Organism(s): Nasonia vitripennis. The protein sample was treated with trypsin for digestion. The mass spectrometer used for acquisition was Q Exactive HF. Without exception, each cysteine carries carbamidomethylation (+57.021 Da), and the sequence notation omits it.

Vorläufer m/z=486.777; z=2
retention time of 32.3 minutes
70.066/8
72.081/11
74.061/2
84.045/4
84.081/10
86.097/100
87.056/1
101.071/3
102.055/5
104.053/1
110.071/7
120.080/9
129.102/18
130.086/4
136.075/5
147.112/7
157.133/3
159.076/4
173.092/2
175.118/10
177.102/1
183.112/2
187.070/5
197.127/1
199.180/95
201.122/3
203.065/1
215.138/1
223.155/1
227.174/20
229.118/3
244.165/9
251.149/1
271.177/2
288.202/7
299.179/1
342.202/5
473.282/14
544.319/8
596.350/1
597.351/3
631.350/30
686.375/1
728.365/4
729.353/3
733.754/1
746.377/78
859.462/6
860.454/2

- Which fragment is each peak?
  immonium Q-NH3	84.05
immonium L/I	86.10
immonium Q	101.07
int. SA	159.08
y1	175.12
a2	199.18
int. ID-CO	201.12
int. DS	203.07
b2	227.17
int. ID	229.12
y2-NH3	271.18
y2	288.20
b3	342.20
y4	473.28
y5	544.32
y6	631.35
y7-H2O	728.37
y7-NH3	729.35
y7	746.38
y8	859.46

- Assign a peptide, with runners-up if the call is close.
  LIDSAGQIR, probability 0.99

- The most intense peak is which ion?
  The signal at m/z 86.097 is annotated immonium L/I: the immonium ion of leucine or isoleucine.